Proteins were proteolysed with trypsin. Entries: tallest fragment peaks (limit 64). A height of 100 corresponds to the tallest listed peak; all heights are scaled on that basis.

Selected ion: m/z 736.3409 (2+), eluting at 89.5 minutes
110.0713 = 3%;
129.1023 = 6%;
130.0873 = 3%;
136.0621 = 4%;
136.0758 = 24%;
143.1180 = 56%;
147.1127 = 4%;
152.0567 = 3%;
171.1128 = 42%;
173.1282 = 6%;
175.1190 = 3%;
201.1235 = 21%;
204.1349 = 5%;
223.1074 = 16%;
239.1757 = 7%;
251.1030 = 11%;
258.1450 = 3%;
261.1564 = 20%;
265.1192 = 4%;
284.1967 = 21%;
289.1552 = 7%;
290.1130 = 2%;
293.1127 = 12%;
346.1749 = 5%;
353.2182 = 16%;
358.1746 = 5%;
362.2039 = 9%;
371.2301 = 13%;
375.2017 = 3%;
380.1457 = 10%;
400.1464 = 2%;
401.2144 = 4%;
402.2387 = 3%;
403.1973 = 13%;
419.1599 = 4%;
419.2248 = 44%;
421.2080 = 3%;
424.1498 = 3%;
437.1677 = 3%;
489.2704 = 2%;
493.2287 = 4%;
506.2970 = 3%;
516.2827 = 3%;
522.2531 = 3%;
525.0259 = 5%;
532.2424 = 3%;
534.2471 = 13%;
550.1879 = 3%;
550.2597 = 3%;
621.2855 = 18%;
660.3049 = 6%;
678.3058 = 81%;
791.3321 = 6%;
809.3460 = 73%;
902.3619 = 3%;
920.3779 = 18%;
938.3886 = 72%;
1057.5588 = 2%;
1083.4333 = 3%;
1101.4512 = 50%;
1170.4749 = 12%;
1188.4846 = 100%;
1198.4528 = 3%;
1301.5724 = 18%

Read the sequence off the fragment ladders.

A neutral mass of 1470.667 Da follows from the precursor at m/z 736.3409 with charge 2+.

y-ion ladder, read starting at the C-terminus, from H2O plus a proton (19.018):
y1 147.1127: +128.0949 = K
y2 204.1349: +57.0222 = G
y3 261.1564: +57.0215 = G
y4 362.2039: +101.0475 = T
y5 419.2248: +57.0209 = G
y6 534.2471: +115.0223 = D
y7 621.2855: +87.0384 = S
y8 678.3058: +57.0203 = G
y9 809.3460: +131.0402 = M
y10 938.3886: +129.0426 = E
y11 1101.4512: +163.0626 = Y
y12 1188.4846: +87.0334 = S
y13 1301.5724: +113.0878 = L/I
Beyond the last y ion, up to the whole peptide (MH+): 170.10 = a gap that could be A + V, or G + L/I

b ions in order from the N-terminus, measured from a proton (1.007):
b2 171.1128: +170.1055 = a gap that could be A + V, or G + L/I
b3 284.1967: +113.0839 = L/I
b4 371.2301: +87.0334 = S

From these steps alone: <170.1055>LSYEMGSDGTGGK. Each L may be isoleucine.

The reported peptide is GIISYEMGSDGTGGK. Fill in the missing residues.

- GI: calculated 170.106, observed 170.1055
The peptide's calculated mass is 1470.666 Da.

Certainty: 99%
Peak annotations: 129.1023: y1-H2O, 130.0873: y1-NH3, 136.0758: imm. Y, 143.1180: a2, 147.1127: y1, 171.1128: b2, 173.1282: int(IS-CO), 201.1235: int(IS), 204.1349: y2, 223.1074: int(SY-CO), 251.1030: int(SY), 261.1564: y3, 265.1192: int(YE-CO), 284.1967: b3, 293.1127: int(YE), 353.2182: b4-H2O, 362.2039: y4, 371.2301: b4, 380.1457: int(SYE), 401.2144: y5-H2O, 419.2248: y5, 493.2287: int(ISYE), 516.2827: b5-H2O, 534.2471: y6, 621.2855: y7, 678.3058: y8, 791.3321: y9-H2O, 809.3460: y9, 920.3779: y10-H2O, 938.3886: y10, 1083.4333: y11-H2O, 1101.4512: y11, 1170.4749: y12-H2O, 1188.4846: y12, 1301.5724: y13